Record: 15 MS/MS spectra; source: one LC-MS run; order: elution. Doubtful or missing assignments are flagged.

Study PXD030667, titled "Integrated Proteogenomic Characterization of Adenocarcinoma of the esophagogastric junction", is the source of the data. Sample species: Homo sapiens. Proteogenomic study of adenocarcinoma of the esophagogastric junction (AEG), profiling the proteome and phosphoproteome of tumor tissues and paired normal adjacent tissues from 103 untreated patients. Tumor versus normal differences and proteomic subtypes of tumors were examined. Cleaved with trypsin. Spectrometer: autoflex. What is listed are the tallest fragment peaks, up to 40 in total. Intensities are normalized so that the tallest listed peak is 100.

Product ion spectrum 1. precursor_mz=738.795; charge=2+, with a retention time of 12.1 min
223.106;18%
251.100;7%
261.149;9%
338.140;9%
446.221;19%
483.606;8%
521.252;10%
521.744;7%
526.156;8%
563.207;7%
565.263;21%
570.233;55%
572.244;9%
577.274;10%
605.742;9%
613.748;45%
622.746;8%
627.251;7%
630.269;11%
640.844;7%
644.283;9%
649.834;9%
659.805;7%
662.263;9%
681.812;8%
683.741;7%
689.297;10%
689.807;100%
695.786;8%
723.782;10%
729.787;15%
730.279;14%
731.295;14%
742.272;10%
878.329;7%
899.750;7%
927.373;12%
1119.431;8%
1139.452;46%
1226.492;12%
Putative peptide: SYSPDGKES[Phospho]PSDK
How sure: 90%
Formula: C58H90N15O28P
Monoisotopic mass: 1475.5817 Da
Cleavages seen: 5 of 12
Protein: Matrin-3 (MATR3, P43243)
Labelled peaks: 446.22 is y4, 742.27 is y6, 927.37 is y8, 1139.45 is y10, 570.23 is y10(2+), 1226.49 is y11, 613.75 is y11(2+), 251.10 is b2, 338.14 is b3, 644.28 is y6-98, 521.25 is y10-98(2+), 223.11 is a2, 689.81 is p-98(2+), 729.79 is p-18(2+), 730.28 is p-17(2+)

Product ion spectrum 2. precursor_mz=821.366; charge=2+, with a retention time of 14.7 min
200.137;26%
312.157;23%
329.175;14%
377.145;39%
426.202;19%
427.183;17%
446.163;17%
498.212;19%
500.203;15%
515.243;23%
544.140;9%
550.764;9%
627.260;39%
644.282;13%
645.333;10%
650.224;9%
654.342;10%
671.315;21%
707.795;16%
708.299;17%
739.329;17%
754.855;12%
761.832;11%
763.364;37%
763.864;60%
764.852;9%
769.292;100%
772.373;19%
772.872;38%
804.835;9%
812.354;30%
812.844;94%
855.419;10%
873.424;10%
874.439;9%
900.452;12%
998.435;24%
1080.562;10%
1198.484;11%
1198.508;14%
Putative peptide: QVTDAETKPKS[Phospho]PC[Carbamidomethyl]T
How sure: 99%
Formula: C64H109N18O28PS
Monoisotopic mass: 1640.7117 Da
Cleavages seen: 9 of 13
Protein: Mitotic checkpoint protein BUB3 (BUB3, O43684)
Labelled peaks: 377.15 is y3, 544.14 is y4, 769.29 is y6, 998.44 is y8, 1198.51 is y10, 707.80 is y12(2+), 329.18 is b3, 515.24 is b5, 644.28 is b6, 873.42 is b8, 761.83 is b13(2+), 446.16 is y4-98, 671.32 is y6-98, 900.45 is y8-98, 550.76 is y10-98(2+), 312.16 is b3-17, 426.20 is b4-18, 427.18 is b4-17, 498.21 is b5-17, 627.26 is b6-17, 855.42 is b8-18, 1080.56 is b10-18, 200.14 is a2, 772.37 is p-98(2+), 812.35 is p-18(2+), 812.84 is p-17(2+), 708.30 is y12(2+) iso1

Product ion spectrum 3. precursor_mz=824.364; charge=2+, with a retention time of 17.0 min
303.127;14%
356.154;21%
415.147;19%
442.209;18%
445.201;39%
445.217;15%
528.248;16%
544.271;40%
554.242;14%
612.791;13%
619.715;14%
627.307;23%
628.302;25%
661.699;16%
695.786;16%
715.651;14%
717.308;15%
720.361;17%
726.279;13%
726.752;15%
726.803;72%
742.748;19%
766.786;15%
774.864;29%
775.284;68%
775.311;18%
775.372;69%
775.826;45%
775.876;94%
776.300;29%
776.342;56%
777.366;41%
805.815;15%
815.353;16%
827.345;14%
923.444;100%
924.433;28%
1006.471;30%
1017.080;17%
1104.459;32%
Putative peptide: SQSAAVT[Phospho]PSSTTSSTR
How sure: 90%
Formula: C61H107N20O31P
Monoisotopic mass: 1646.7149 Da
Cleavages seen: 4 of 15
Protein: Proteasomal ubiquitin receptor ADRM1 (ADRM1, Q16186)
Labelled peaks: 923.44 is y9, 1104.46 is y10, 303.13 is b3, 445.20 is b5, 544.27 is b6, 1006.47 is y10-98, 356.15 is b4-18, 627.31 is b7-98, 775.37 is p-98(2+), 815.35 is p-18(2+), 775.88 is p-98(2+) iso1

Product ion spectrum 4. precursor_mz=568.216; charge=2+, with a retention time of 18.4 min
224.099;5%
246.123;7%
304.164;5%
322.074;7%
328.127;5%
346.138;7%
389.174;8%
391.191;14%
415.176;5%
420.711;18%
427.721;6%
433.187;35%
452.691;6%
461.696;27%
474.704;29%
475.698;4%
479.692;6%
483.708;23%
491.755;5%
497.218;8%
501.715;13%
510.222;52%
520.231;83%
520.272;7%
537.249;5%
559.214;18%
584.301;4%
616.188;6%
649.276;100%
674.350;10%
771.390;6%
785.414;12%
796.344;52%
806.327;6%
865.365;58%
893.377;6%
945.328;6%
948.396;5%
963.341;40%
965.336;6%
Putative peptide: ATS[Phospho]FEESER
How sure: 99%
Formula: C43H67N12O22P
Monoisotopic mass: 1134.4230 Da
Cleavages seen: 6 of 8
Protein: Rho GTPase-activating protein 29 (ARHGAP29, Q52LW3)
Labelled peaks: 304.16 is y2, 391.19 is y3, 520.23 is y4, 649.28 is y5, 796.34 is y6, 963.34 is y7, 865.37 is y7-98, 945.33 is y7-18, 433.19 is y7-98(2+), 483.71 is y8-98(2+), 322.07 is b3-18, 559.21 is p-18(2+)

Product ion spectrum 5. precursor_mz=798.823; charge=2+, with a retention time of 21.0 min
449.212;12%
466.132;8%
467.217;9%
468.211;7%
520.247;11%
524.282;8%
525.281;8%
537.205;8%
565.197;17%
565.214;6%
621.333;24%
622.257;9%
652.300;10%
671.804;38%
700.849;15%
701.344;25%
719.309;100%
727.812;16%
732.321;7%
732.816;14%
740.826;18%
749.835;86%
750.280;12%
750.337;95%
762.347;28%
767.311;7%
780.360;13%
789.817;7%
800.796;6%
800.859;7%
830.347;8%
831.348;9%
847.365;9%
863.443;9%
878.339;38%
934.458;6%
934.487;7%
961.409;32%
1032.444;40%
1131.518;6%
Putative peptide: SS[Phospho]PNVANQPPS[Phospho]PGGK
How sure: 75%
Other possibilities: S[Phospho]SPNVANQPPS[Phospho]PGGK (prob. 25%)
Protein: Afadin (AFDN, P55196)
Labelled peaks for the first candidate: 622.26 is y6, 719.31 is y7, 847.37 is y8, 961.41 is y9, 1032.44 is y10, 1131.52 is y11, 671.80 is y13(2+), 466.13 is b4, 565.20 is b5, 750.28 is b7, 878.34 is b8, 524.28 is y6-98, 621.33 is y7-98, 830.35 is y8-17, 863.44 is y9-98, 467.22 is b5-98, 652.30 is b7-98, 780.36 is b8-98, 537.21 is a5, 749.84 is p-98(2+), 789.82 is p-18(2+), 750.34 is p-98(2+) iso1, 831.35 is y8-17 iso1

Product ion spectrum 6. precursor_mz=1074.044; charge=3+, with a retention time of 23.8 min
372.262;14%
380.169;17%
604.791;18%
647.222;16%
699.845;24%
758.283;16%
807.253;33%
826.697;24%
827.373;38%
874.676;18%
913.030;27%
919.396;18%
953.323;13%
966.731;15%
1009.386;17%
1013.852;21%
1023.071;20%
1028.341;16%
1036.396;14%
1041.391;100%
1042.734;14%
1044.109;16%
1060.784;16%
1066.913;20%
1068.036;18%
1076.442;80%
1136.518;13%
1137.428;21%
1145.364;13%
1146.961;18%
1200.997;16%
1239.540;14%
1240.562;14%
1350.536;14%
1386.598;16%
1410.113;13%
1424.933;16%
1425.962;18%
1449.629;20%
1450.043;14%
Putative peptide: HNQGDS[Phospho]DDDVEETHPMDGNDS[Phospho]DYDPKK
How sure: 35%
Other possibilities: HNQGDS[Phospho]DDDVEET[Phospho]HPMDGNDSDYDPKK (prob. 10%); HNQGDS[Phospho]DDDVEETHPMDGNDSDY[Phospho]DPKK (prob. 5%); HNQGDSDDDVEET[Phospho]HPMDGNDS[Phospho]DYDPKK (prob. 5%)
Labelled peaks for the first candidate: 372.26 is y3, 380.17 is b3, 1424.93 is b24(2+), 1145.36 is b10-18, 1041.39 is p-98(3+), 1068.04 is p-18(3+)

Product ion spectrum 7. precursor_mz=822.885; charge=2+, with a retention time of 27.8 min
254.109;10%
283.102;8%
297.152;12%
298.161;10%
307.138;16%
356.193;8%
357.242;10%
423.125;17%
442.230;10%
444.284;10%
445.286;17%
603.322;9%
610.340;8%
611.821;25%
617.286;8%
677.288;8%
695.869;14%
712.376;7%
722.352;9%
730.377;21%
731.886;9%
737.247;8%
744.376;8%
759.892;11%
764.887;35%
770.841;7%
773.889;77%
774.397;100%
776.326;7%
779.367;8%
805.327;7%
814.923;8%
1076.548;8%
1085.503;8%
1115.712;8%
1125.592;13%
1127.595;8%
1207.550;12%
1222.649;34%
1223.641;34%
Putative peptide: SS[Phospho]PAPSENTHISPLK
How sure: 85%
Formula: C67H110N19O27P
Monoisotopic mass: 1643.7556 Da
Cleavages seen: 5 of 14
Protein: Zinc finger protein 40 (HIVEP1, P15822)
Labelled peaks: 444.28 is y4, 1125.59 is y10, 1222.65 is y11, 611.82 is y11(2+), 695.87 is y13(2+), 779.37 is y14(2+), 423.13 is b4, 603.32 is y11-17(2+), 730.38 is y14-98(2+), 770.84 is y14-17(2+), 254.11 is b3-98, 773.89 is p-98(2+), 774.40 is p-98(2+) iso1

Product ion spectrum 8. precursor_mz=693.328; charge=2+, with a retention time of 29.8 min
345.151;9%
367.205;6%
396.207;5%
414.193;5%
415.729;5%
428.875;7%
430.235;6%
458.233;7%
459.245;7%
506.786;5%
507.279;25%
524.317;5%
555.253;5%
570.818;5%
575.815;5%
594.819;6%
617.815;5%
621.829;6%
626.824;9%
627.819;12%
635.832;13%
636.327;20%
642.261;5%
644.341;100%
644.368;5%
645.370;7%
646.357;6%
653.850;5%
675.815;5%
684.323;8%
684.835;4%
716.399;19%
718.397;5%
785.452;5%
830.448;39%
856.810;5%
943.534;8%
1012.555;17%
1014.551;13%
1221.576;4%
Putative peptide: FQS[Phospho]LNADINKR
How sure: 99%
Formula: C56H93N18O21P
Monoisotopic mass: 1384.6500 Da
Cleavages seen: 3 of 10
Protein: Leukocyte elastase inhibitor (SERPINB1, P30740)
Labelled peaks: 645.37 is y5, 830.45 is y7, 415.73 is y7(2+), 943.53 is y8, 1012.56 is y9-98, 506.79 is y9-98(2+), 1221.58 is y10-17, 644.34 is p-98(2+), 684.32 is p-18(2+)

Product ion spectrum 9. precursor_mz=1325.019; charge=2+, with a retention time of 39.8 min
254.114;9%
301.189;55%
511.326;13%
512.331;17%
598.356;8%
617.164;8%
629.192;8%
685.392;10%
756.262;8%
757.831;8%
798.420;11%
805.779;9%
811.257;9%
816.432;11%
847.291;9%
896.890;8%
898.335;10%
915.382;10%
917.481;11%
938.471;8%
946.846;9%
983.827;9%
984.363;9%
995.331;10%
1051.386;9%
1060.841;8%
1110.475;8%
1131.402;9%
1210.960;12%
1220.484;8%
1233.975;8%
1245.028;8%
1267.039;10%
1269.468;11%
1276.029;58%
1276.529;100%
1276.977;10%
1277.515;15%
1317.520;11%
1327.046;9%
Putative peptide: LDSS[Phospho]EMDHSENEDYTMSSPLPGK
How sure: 35%
Other possibilities: LDS[Phospho]SEMDHSENEDYTMSSPLPGK (prob. 25%); LDSSEMDHS[Phospho]ENEDYTMSSPLPGK (prob. 25%)
Protein: Sister chromatid cohesion protein PDS5 homolog B (PDS5B, Q9NTI5)
Labelled peaks for the first candidate: 301.19 is y3, 511.33 is y5, 598.36 is y6, 685.39 is y7, 816.43 is y8, 917.48 is y9, 995.33 is b8, 798.42 is y8-18, 1276.03 is p-98(2+), 1276.53 is p-98(2+) iso1

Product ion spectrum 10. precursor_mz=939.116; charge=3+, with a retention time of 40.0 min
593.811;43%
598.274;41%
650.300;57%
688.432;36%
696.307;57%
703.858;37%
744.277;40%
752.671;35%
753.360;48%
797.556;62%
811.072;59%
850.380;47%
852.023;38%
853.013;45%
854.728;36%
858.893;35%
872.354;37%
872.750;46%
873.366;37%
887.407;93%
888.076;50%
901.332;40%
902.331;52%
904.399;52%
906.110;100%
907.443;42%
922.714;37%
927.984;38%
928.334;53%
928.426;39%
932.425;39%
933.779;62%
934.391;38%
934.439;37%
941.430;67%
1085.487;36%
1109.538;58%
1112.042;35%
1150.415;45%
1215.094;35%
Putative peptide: NSGEPLPPKPGPGSPSHPGALDLDGVS[Phospho]R
How sure: 25%
Other possibilities: NSGEPLPPKPGPGS[Phospho]PSHPGALDLDGVSR (prob. 15%); NSGEPLPPKPGPGSPS[Phospho]HPGALDLDGVSR (prob. 15%)
Labelled peaks for the first candidate: 1109.54 is y22(2+), 598.27 is b6, 650.30 is y12-17(2+)

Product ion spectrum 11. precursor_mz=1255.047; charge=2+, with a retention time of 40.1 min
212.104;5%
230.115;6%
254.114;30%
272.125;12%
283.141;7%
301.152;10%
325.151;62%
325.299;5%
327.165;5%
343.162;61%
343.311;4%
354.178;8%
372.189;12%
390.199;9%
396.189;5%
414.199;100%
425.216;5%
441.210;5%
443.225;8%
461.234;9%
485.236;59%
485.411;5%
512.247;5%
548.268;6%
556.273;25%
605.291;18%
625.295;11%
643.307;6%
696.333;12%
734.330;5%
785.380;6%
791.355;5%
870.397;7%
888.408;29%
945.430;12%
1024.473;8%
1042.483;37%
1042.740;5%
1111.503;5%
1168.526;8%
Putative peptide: [Acetyl]-AASAAAASAAAASAASGS[Phospho]PGPGEGSAGGEK
How sure: 95%
Formula: C97H158N31O45P
Monoisotopic mass: 2508.0766 Da
Cleavages seen: 16 of 29
Protein: Transcription intermediary factor 1-beta (TRIM28, Q13263)
Labelled peaks: 390.20 is y4, 461.23 is y5, 548.27 is y6, 605.29 is y7, 734.33 is y8, 791.36 is y9, 888.41 is y10, 945.43 is y11, 1042.48 is y12, 272.13 is b3, 343.16 is b4, 414.20 is b5, 485.24 is b6, 556.27 is b7, 643.31 is b8, 785.38 is b10, 372.19 is y4-18, 443.23 is y5-18, 870.40 is y10-18, 1024.47 is y12-18, 1111.50 is y13-98, 1168.53 is y14-98, 254.11 is b3-18, 325.15 is b4-18, 396.19 is b5-18, 625.30 is b8-18, 696.33 is b9-18, 212.10 is int(GPG), 230.12 is int(ASA), 301.15 is int(ASAA)

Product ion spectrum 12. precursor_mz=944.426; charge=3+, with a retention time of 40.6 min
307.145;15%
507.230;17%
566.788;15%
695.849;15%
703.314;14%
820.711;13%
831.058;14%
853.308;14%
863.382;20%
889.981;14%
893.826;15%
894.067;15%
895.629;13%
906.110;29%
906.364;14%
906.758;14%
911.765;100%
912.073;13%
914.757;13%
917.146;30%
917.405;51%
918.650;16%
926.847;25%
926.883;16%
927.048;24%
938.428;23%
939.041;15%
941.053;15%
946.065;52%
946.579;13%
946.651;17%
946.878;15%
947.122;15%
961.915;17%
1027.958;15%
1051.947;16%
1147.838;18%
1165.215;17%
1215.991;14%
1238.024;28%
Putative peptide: GSVILDSGHLSTASSSDDLKGEEGS[Phospho]FR
How sure: 20%
Other possibilities: GSVILDSGHLS[Phospho]TASSSDDLKGEEGSFR (prob. 10%); GSVILDSGHLSTAS[Phospho]SSDDLKGEEGSFR (prob. 10%); GSVILDSGHLSTASSS[Phospho]DDLKGEEGSFR (prob. 10%)
Labelled peaks for the first candidate: 926.88 is y17(2+), 1051.95 is y19(2+), 1238.02 is y23(2+), 911.77 is p-98(3+), 938.43 is p-18(3+)

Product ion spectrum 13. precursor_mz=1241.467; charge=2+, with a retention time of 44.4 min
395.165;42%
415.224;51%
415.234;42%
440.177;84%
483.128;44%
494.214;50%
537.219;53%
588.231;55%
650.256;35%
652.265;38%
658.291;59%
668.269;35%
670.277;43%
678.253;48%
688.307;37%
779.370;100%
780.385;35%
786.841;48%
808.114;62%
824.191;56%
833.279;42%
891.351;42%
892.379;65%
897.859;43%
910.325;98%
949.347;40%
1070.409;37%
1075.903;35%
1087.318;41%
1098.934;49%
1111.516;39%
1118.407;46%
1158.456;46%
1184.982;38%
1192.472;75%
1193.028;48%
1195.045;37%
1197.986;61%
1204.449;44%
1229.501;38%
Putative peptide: GSDYSWSYQT[Phospho]PPSS[Phospho]PSTTMSR
How sure: 35%
Other possibilities: GSDYS[Phospho]WSYQT[Phospho]PPSSPSTTMSR (prob. 5%); GSDYSWSYQT[Phospho]PPS[Phospho]SPSTTMSR (prob. 5%); GSDYSWS[Phospho]YQT[Phospho]PPSSPSTTMSR (prob. 5%)
Labelled peaks for the first candidate: 779.37 is y7, 1204.45 is y20-17(2+), 678.25 is b6-18, 1192.47 is p-98(2+)

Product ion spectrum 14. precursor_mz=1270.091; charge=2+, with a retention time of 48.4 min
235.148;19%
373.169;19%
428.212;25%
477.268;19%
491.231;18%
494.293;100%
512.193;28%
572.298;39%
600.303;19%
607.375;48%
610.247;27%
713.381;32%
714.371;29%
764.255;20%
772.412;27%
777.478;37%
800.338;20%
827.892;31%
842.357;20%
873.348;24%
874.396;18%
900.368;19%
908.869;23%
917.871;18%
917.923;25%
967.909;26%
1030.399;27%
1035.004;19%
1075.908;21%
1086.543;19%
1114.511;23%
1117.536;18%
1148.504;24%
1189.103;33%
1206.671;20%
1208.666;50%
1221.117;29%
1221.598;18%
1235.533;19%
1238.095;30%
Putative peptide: SM[Oxidation]AHS[Phospho]PGPVSQASPGTSSAVLFLSK
How sure: 55%
Other possibilities: S[Phospho]M[Oxidation]AHSPGPVSQASPGTSSAVLFLSK (prob. 30%); SM[Oxidation]AHSPGPVSQAS[Phospho]PGTSSAVLFLSK (prob. 5%)
Protein: [F-actin]-monooxygenase MICAL1 (MICAL1, Q8TDZ2)
Labelled peaks for the first candidate: 494.29 is y4, 607.38 is y5, 777.48 is y7, 1206.67 is y12, 1117.54 is y22(2+), 477.27 is y4-17, 512.19 is b5-98, 1148.50 is b12-98, 1235.53 is b13-98, 873.35 is b18-17(2+), 917.92 is b20-98(2+), 1238.10 is p-64(2+)

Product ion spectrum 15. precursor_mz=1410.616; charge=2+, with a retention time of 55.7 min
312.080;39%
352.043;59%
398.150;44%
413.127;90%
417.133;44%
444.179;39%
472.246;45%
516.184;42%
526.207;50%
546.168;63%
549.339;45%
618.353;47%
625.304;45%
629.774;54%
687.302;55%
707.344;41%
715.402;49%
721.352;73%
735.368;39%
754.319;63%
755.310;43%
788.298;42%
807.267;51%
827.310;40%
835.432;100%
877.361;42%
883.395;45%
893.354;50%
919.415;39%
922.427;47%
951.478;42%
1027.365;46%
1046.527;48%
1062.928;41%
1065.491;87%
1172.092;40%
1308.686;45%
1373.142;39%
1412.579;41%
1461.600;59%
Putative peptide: LLEDGEDFNLGDALDS[Phospho]SNSMQTIQK
How sure: 35%
Other possibilities: LLEDGEDFNLGDALDSS[Phospho]NSMQTIQK (prob. 10%); LLEDGEDFNLGDALDSSNSMQT[Phospho]IQK (prob. 10%)
Labelled peaks for the first candidate: 835.43 is y7, 919.42 is b8, 754.32 is b7-18